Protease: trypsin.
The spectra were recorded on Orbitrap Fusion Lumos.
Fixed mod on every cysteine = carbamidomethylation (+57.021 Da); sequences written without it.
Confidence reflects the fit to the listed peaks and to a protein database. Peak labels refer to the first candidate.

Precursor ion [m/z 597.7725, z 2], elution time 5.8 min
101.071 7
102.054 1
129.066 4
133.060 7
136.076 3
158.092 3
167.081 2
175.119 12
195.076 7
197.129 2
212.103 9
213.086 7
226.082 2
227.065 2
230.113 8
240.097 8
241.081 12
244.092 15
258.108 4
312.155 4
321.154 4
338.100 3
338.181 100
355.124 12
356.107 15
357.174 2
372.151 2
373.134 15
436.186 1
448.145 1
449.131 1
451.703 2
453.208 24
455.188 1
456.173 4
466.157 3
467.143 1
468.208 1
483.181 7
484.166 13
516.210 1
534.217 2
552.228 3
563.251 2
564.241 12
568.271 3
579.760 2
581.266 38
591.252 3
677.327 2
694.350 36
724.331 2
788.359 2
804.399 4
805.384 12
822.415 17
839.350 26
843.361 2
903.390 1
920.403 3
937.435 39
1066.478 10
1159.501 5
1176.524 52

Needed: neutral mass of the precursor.
By the relation M = (m/z − 1.00728) × 2, M is 1193.530 Da.

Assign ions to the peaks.
175.119: y1 +R; 338.181: y2 +Y; 453.208: y3 +D; 581.266: y4 +Q; 694.350: y5 +L; 822.415: y6 +Q; 937.435: y7 +D; 1066.478: y8 +E; 258.108: b2 +QE; 373.134: b3 +D; 158.092: y1-NH3; 321.154: y2-NH3; 436.186: y3-NH3; 563.251: y4-H2O; 564.241: y4-NH3; 677.327: y5-NH3; 804.399: y6-H2O; 805.384: y6-NH3; 920.403: y7-NH3; 240.097: b2-H2O; 241.081: b2-NH3; 355.124: b3-H2O; 356.107: b3-NH3; 483.181: b4-H2O; 484.166: b4-NH3; 839.350: b7-H2O; 101.071: a1; 230.113: a2; 244.092: DQ internal; 357.174: DQL internal; 102.054: E immonium; 136.076: Y immonium

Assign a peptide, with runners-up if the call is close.
QEDQLQDYR
Conf.: 0.99
Next best: -

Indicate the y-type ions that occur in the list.
y1, y2, y3, y4, y5, y6, y7 and y8.

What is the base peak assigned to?
The ion at m/z 338.181 is y2, corresponding to the last 2 residues (YR), charge 1+.

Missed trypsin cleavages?
None.